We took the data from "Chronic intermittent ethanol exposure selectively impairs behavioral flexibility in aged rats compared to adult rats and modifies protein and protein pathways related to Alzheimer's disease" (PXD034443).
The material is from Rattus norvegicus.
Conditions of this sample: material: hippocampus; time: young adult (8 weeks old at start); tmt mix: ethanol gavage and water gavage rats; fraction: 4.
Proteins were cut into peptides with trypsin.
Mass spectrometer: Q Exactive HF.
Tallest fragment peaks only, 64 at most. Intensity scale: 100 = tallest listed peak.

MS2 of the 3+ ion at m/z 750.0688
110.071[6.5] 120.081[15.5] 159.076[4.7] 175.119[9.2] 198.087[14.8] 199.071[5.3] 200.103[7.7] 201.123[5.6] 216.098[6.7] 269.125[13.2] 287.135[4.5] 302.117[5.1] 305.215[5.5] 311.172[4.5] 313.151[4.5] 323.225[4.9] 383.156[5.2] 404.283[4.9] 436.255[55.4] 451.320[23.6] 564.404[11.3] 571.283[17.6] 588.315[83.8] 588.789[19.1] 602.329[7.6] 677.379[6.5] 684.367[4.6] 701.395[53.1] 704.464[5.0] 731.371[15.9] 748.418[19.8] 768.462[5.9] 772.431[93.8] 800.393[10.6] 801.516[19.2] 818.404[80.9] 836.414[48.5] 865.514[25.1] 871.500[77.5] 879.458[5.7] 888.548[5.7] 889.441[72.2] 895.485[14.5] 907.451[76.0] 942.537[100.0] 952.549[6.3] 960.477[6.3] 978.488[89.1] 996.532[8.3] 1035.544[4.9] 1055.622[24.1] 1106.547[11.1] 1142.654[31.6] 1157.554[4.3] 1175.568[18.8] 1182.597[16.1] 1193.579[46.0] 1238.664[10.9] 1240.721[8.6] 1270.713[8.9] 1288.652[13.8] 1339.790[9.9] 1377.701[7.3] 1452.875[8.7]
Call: (tmtpro)-MPSESAAQSLAVALPSQTR 99%
Chemical formula: C89[13C]7H163N25[15N]2O32S
Share of listed intensity explained: 79%
Organism: Rattus norvegicus
Assigned peaks:
175.119 → y1
588.315 → y5
701.395 → y6
772.431 → y7
871.500 → y8
942.537 → y9
1055.622 → y10
1142.654 → y11
1270.713 → y12
436.255 → b1
836.414 → b5
907.451 → b6
978.488 → b7
1106.547 → b8
1193.579 → b9
1377.701 → b11
571.283 → y5-NH3
684.367 → y6-NH3
602.329 → b3-H2O
731.371 → b4-H2O
818.404 → b5-H2O
889.441 → b6-H2O
960.477 → b7-H2O
1175.568 → b9-H2O
1288.652 → b10-H2O
879.458 → a6
159.076 → int(SA)
198.087 → int(QS-H2O)
200.103 → int(AQ)
201.123 → int(SL)
216.098 → int(QS)
269.125 → int(AQS-H2O)
287.135 → int(AQS)
313.151 → int(PSQ)
305.215 → tag ion